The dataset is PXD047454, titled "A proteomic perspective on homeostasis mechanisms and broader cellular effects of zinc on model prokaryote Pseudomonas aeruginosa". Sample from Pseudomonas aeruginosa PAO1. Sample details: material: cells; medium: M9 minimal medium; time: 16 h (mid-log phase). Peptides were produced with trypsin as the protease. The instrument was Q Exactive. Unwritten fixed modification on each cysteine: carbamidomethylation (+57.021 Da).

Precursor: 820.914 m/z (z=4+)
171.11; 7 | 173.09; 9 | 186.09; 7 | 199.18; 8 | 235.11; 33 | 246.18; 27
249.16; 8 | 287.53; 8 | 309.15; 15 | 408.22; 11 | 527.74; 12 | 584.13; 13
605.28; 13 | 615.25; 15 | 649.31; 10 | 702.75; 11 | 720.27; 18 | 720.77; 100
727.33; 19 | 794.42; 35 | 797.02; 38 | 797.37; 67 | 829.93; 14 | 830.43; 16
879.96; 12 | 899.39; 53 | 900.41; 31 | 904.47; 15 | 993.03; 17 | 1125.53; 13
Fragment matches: 246.18: y2+, 615.25: b5+, 794.42: y14++, 829.93: y15++, 830.43: y15++ isotope, 899.39: b8+, 993.03: y18++
Peptide: DYQHALGNPGATANIVANTEIQVGEDKIDVK, weak, 60% or anything else, weak, 40%